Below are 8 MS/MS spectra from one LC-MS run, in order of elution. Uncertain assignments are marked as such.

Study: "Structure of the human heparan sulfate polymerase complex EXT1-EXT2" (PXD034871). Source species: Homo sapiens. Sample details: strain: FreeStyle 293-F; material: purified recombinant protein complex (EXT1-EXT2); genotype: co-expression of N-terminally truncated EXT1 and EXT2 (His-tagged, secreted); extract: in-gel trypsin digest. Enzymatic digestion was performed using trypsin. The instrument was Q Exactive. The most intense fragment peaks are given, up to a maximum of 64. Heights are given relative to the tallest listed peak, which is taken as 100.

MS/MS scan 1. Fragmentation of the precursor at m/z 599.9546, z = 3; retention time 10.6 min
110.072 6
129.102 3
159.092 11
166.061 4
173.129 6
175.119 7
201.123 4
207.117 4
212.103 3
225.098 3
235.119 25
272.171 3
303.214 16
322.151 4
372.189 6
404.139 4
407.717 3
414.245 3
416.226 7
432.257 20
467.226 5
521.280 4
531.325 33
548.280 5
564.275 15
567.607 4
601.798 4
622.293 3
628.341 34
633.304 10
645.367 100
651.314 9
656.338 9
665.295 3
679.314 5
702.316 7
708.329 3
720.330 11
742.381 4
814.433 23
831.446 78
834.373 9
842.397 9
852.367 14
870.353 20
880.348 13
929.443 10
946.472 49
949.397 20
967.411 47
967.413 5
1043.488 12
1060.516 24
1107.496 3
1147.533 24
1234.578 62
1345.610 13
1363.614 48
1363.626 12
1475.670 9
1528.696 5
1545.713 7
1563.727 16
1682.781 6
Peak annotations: y1 (175.119), y2 (303.214), y3 (432.257), y4 (531.325), y5 (645.367), y6 (831.446), y6²⁺ (416.226), y7 (946.472), y8 (1060.516), y10 (1234.578), y11 (1363.626), y13 (1563.727), y14³⁺ (567.607), b2 (235.119), b3 (322.151), b5 (564.275), b6 (651.314), b9 (967.411), y3-H2O (414.245), y5-NH3 (628.341), y6-NH3²⁺ (407.717), y7-NH3 (929.443), y8-NH3 (1043.488), y11-H2O (1345.610), y14-H2O (1682.781), b6-H2O (633.304), b7-H2O (720.330), b8-H2O (834.373), b9-H2O (949.397), internal SI-CO (173.129), internal SI (201.123), internal HS (225.098), internal SSND (404.139), internal HSIE (467.226), Imm-H (110.072), Imm-W (159.092)
Interpretation: PHSIESSNDWNVEKR (99%)
PTMs: none; Error: -1.2 ppm; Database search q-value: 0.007

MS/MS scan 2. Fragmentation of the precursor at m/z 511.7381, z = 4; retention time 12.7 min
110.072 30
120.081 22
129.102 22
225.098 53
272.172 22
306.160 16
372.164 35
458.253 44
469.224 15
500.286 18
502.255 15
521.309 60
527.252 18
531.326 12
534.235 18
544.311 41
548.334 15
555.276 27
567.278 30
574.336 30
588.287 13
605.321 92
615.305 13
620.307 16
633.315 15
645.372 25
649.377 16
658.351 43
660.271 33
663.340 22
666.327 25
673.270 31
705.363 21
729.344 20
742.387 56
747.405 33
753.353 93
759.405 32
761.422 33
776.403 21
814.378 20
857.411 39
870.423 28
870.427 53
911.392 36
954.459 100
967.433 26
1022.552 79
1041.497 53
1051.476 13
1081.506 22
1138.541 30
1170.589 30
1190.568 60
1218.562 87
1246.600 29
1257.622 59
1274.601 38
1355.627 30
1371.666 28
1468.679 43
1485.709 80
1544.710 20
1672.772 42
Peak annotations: y5 (555.276), y9 (1170.589), y10 (1257.622), y11 (1371.666), y13 (1672.772), b2 (225.098), b3 (372.164), b5 (673.270), y1-H2O (129.102), y10-H2O²⁺ (620.307), y12-H2O (1468.679), Imm-H (110.072), Imm-F (120.081)
Interpretation: SHFWDNSKERW[+15.9949]GYTSK (35%)

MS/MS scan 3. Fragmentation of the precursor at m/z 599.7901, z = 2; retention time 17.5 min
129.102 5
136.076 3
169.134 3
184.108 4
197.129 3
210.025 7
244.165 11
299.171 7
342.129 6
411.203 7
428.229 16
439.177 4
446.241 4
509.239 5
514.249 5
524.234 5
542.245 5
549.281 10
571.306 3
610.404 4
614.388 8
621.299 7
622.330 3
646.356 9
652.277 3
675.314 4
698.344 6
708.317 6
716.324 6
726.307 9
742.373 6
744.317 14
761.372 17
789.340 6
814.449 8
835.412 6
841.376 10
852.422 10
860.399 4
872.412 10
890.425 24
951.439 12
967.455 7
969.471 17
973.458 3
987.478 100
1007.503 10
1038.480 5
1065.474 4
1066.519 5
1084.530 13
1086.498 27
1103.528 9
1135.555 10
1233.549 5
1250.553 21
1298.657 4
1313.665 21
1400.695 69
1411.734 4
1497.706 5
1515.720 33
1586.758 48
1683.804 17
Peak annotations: y2 (244.165), y3 (446.241), y5 (646.356), y7 (890.425), y8 (987.478), y9 (1084.530), y1-H2O (129.102), y3-H2O (428.229), y7-H2O (872.412), y8-H2O (969.471), y9-H2O (1066.519), a2 (184.108), internal PED (342.129), internal PEDSL (542.245), internal PEDSLW[+15.9949] (744.317)
Interpretation: NPPEDSLW[+15.9949]PK (75%)

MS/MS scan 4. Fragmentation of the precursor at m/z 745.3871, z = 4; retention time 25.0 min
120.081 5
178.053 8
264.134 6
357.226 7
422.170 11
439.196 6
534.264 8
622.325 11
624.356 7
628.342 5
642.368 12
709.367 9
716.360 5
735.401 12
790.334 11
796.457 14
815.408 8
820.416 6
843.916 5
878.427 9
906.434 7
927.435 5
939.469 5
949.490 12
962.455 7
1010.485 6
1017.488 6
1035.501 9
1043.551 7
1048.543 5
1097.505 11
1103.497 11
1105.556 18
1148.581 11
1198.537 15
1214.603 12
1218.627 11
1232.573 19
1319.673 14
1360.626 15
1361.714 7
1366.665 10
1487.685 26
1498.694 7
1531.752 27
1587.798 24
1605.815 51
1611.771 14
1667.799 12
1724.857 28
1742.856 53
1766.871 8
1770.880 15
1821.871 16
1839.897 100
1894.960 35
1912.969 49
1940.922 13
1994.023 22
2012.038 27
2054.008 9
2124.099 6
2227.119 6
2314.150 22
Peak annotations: y13 (1605.815), y14 (1742.856), y16 (1912.969), y17 (2012.038), y19 (2227.119), y20 (2314.150), b3 (439.196), y13-H2O (1587.798), y14-H2O (1724.857), y16-H2O (1894.960), y17-H2O (1994.023), y20-H2O²⁺ (1148.581), b3-NH3 (422.170), b4-H2O (534.264), b8-H2O (949.490), b9-H2O (1048.543), b10-H2O (1105.556), a2 (264.134), Imm-F (120.081)
Interpretation: QYFLLSSQVGLHP[+15.9949]EYREDLEALQVK (30%)

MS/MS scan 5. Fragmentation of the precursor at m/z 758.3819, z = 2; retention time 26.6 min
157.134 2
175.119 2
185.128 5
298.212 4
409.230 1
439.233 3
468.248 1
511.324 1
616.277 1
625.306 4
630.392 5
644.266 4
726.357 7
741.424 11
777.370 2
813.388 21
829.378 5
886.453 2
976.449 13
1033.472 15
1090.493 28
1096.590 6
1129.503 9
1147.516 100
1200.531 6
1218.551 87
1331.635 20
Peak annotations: -
Interpretation: none found

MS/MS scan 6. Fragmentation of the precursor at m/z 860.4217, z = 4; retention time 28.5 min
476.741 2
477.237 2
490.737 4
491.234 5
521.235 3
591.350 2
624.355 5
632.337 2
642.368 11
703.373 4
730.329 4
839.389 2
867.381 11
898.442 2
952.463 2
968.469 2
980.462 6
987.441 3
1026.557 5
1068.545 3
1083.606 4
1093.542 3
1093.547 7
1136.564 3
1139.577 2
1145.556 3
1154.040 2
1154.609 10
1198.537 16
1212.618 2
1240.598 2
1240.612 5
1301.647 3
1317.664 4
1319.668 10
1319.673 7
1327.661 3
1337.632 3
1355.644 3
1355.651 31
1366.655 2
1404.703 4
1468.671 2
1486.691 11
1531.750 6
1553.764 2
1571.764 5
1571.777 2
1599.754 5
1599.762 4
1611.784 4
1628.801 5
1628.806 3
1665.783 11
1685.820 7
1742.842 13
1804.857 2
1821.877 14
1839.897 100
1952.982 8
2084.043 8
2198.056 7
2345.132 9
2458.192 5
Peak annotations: y5 (642.368), y11 (1319.668), y13 (1531.750), y14 (1628.801), y15 (1685.820), y16 (1742.842), y17 (1839.897), y18 (1952.982), y19 (2084.043), b6 (730.329), b7 (867.381), b8 (980.462), b8²⁺ (490.737), b9 (1093.547), b10 (1240.612), b11 (1355.651), b12 (1486.691), b13 (1599.762), y5-H2O (624.355), y10-NH3 (1139.577), y11-H2O (1301.647), y14-NH3 (1611.784), y17-H2O (1821.877), y18-NH3²⁺ (968.469), b11-H2O (1337.632), b12-H2O (1468.671), a7 (839.389), a10 (1212.618), a11 (1327.661), a13 (1571.777), internal PGGPPD (521.235)
Interpretation: WDRGTNHLLFN[+0.9840]MLPGGPPDYNTALDVPRDR (85%)
PTMs: deamidation on N11; Error: +0.1 ppm; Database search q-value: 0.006

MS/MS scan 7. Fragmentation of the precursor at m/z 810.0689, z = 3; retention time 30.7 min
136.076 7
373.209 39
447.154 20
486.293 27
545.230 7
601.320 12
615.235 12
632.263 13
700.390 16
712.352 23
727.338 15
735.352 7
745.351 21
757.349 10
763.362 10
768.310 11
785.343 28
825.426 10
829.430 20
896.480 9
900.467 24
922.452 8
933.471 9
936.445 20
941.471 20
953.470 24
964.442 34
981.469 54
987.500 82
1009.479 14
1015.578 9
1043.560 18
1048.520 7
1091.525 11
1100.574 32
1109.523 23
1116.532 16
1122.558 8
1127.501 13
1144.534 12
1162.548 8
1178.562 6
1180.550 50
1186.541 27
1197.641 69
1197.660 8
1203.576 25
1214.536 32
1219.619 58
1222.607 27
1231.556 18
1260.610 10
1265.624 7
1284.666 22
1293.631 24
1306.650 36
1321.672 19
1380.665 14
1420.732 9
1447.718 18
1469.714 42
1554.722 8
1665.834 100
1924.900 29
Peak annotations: -
Interpretation: unidentified

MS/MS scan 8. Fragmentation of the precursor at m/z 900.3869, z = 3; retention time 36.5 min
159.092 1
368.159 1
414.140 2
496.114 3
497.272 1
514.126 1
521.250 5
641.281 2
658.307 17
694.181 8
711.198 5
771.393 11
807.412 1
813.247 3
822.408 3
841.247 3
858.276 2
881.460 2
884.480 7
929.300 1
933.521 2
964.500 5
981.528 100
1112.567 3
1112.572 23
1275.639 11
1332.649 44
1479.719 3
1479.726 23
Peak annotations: y4 (521.250), y5 (658.307), y6 (771.393), y7 (884.480), y8 (981.528), y9 (1112.572), y10 (1275.639), y11 (1332.649), y12 (1479.726), b4 (514.126), y5-NH3 (641.281), y8-NH3 (964.500), b4-H2O (496.114), b6-H2O (711.198), b7-H2O (858.276), b8-H2O (929.300), internal FGY (368.159), Imm-W (159.092)
Interpretation: QSC[+47.9847]M[+15.9949]NTFASWFGYMPLIHSQMR (40%)